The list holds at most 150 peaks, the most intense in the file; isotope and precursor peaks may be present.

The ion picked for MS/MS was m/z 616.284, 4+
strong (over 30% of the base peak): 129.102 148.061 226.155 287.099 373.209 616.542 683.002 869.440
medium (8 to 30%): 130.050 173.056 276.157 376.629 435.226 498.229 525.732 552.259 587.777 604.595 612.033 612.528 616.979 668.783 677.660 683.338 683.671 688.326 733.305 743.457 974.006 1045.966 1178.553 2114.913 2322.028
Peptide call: DGNEPERNSHAEEKPAEQAPKE [90%]
Mods: none
Molecular formula: C100H156N32O41
Explained intensity: 51%
Bonds covered: 9 of 21
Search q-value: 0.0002
Protein's organism: Trichoplusia ni
Neutral mass: 2461.107 Da
Assignments:
  148.061 y(1)
  276.157 y(2)
  373.209 y(3)
  869.440 y(8)
  435.226 y(8)^2
  683.002 y(18)^3
  173.056 b(2)
  287.099 b(3)
  668.783 b(12)^2
  733.305 b(13)^2
  130.050 y(1)-H2O
  612.033 p-NH3^4
  226.155 internal-KP
  683.338 y(18)^3+i
  683.671 y(18)^3+2i

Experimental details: The biological source of the sample is Trichoplusia ni. Experimental condition: strain: High Five cells; material: purified recombinant human UBR4/KCMF1/CALM1 complex with copurified insect proteins; extract: HisTrap affinity and size-exclusion purification. The enzyme used for digestion was Asp-N. The peptide ions were fragmented by HCD; the mass spectrometer was Orbitrap Exploris 480.